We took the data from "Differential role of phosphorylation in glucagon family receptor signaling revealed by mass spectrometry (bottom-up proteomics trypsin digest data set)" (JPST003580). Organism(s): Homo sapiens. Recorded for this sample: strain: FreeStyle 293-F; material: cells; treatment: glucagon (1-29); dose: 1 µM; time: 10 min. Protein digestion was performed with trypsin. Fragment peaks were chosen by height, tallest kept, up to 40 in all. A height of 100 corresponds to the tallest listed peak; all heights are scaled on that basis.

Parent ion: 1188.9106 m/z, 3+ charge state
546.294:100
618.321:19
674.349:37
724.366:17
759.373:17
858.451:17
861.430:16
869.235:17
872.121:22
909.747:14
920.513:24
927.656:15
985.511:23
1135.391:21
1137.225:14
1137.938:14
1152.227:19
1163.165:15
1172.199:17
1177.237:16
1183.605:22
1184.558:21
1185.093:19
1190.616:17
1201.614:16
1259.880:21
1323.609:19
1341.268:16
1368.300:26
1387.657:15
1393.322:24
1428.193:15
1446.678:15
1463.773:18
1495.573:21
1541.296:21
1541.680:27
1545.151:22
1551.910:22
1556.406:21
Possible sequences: not identified
Neutral mass: 3563.710 Da